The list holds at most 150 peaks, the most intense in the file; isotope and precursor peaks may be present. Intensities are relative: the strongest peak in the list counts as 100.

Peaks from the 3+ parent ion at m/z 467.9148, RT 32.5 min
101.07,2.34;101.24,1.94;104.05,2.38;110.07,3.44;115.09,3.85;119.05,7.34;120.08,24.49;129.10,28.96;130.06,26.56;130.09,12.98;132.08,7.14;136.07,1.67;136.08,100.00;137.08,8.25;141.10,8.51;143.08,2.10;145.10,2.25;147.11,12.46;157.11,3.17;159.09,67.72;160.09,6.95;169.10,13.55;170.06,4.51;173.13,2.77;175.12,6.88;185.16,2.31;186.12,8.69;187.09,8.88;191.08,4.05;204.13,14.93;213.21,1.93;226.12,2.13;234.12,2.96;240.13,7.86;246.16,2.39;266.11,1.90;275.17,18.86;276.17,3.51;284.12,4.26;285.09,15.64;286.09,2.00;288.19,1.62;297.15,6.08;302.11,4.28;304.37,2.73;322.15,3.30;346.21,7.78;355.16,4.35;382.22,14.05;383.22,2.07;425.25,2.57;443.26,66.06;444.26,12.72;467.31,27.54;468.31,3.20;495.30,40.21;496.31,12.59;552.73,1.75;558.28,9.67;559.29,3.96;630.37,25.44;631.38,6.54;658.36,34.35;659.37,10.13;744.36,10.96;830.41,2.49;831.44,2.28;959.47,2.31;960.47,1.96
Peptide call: RPAGLYWDPAAGK
Conf.: 0.99
Not ruled out: none in contention
Molecular formula: C65H96N18O17 | Precursor mass error: +1.8 ppm | Intensity explained: 80% | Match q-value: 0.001 | From protein: Starch synthase catalytic domain-containing protein (PCOR1329_LOCUS67616, A0ABN9WI96)
Matched peaks: 147.11 = y1; 204.13 = y2; 275.17 = y3; 346.21 = y4; 443.26 = y5; 558.28 = y6; 744.36 = y7; 382.22 = b4; 495.30 = b5; 658.36 = b6; 959.47 = b8; 129.10 = y1-H2O; 130.09 = y1-NH3; 186.12 = y2-H2O; 467.31 = a5; 630.37 = a6; 115.09 = internal-AA-CO; 141.10 = internal-PA-CO; 143.08 = internal-AA; 169.10 = internal-PA; 226.12 = internal-PAG; 240.13 = internal-PAA; 284.12 = internal-DPA; 297.15 = internal-PAAG; 302.11 = internal-WD; 355.16 = internal-DPAA; 136.08 = Imm-Y; 159.09 = Imm-W; 137.08 = Imm-Y M+1; 160.09 = Imm-W M+1; 276.17 = y3 M+1; 383.22 = b4 M+1; 444.26 = y5 M+1; 496.31 = b5 M+1; 559.29 = y6 M+1; 631.38 = a6 M+1; 659.37 = b6 M+1; 960.47 = b8 M+1

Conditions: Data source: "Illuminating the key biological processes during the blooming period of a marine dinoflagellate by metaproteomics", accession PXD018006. Sample organism: Prorocentrum donghaiense. Experimental condition: material: cells (field phytoplankton); setting: coastal sea, dinoflagellate bloom area; extract: tryptic peptides, high-pH reversed-phase fraction. The peptides result from digestion with trypsin. The measurements used Q Exactive HF as the mass spectrometer and HCD for fragmentation.